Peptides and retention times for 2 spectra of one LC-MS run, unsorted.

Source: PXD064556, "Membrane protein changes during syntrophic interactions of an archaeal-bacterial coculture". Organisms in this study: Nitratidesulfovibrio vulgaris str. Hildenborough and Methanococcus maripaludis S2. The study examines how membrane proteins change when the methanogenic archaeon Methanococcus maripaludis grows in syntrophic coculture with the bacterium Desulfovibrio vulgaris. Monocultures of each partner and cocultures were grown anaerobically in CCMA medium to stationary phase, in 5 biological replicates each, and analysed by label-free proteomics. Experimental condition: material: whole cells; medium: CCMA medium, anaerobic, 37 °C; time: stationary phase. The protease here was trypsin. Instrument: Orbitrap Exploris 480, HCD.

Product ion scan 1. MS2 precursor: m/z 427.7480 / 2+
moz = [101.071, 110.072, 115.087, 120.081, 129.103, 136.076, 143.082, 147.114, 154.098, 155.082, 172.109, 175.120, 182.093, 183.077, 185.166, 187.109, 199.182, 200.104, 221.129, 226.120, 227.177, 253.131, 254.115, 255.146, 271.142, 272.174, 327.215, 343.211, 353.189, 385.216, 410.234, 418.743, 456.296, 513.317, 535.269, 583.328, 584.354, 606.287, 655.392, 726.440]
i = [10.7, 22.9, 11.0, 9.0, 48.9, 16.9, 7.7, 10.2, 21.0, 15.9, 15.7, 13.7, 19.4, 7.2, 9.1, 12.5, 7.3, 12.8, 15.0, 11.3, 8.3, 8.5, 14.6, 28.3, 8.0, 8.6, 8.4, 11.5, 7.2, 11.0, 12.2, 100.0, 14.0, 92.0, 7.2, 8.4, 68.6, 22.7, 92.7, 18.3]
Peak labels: 187.109 (y2 +PA), 343.211 (y3 +R), 456.296 (y4 +L), 513.317 (y5 +G), 584.354 (y6 +A), 655.392 (y7 +A), 200.104 (b2 +QA), 271.142 (b3 +A), 182.093 (b2-H2O), 183.077 (b2-NH3), 253.131 (b3-H2O), 254.115 (b3-NH3), 101.071 (a1), 172.109 (a2), 418.743 (prec-H2O++), 115.087 (int(AA-CO)), 143.082 (int(AA)), 327.215 (int(GLR))
Peptide: QAAAGLRPA (very strong)
Recorded at 10.3 min

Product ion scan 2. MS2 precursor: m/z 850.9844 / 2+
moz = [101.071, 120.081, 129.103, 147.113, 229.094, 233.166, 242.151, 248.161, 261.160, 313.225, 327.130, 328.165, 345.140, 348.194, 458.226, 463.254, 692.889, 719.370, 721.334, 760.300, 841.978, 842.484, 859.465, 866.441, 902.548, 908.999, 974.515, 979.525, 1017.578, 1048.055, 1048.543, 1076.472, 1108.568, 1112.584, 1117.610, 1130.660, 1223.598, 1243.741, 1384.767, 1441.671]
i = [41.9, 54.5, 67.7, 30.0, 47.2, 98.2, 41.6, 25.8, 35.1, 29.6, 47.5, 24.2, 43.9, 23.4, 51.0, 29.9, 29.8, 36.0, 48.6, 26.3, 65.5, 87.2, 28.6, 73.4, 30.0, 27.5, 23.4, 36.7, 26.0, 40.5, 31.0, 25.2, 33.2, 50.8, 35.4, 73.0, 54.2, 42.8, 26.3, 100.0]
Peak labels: 147.113 (y1 +K), 248.161 (y2 +T), 463.254 (y4 +TN), 902.548 (y8), 1017.578 (y9 +D), 1130.660 (y10 +L), 1243.741 (y11 +I), 345.140 (b3 +ESQ), 458.226 (b4 +L), 129.103 (y1-H2O), 327.130 (b3-H2O), 841.978 (prec-H2O++), 101.071 (immonium Q), 842.484 (prec-H2O++ isotope)
Peptide: ESQLILDRLGLTNTK (very strong)
Recorded at 37.6 min